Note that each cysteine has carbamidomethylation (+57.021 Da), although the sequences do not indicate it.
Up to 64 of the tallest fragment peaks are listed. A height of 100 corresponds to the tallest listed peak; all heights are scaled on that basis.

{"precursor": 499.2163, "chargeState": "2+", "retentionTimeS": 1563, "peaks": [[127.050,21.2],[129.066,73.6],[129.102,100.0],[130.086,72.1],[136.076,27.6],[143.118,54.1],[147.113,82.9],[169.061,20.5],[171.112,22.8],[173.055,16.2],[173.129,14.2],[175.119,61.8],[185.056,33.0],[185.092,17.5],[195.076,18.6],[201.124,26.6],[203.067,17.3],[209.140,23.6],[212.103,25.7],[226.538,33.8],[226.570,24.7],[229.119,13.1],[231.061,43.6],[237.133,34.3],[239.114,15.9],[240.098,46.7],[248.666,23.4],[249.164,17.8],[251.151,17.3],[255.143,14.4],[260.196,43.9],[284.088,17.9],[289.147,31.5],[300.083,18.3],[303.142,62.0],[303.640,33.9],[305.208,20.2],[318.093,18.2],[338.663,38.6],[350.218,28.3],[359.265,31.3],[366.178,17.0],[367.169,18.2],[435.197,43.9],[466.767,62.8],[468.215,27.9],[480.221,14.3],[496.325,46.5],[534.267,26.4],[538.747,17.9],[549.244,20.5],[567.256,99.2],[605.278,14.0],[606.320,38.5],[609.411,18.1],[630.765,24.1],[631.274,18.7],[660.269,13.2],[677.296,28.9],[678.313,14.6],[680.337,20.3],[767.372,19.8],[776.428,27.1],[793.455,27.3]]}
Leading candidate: DDSISSSMR
Assignment confidence: 0.99
Formula: C37H64N12O18S
Mass error: -0.2 ppm
Intensity explained: 17%
Backbone bonds with an ion: 5 of 8
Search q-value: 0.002
Source protein: PLP-dependent aminotransferase family protein (CBS1_01045, A0ABX5QUP2)
Taxon: Fervidobacterium changbaicum
Order taken from the database: S6-M8
Fragment annotation:
175.119  y(1)
480.221  y(4)
567.256  y(5)
680.337  y(6)
767.372  y(7)
231.061  b(2)
318.093  b(3)
549.244  y(5)-H2O
300.083  b(3)-H2O
203.067  a(2)

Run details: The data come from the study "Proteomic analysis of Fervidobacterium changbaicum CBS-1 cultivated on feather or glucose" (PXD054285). The sample material stems from Fervidobacterium changbaicum. Proteins were proteolysed with trypsin. MS instrument: Orbitrap Exploris 480.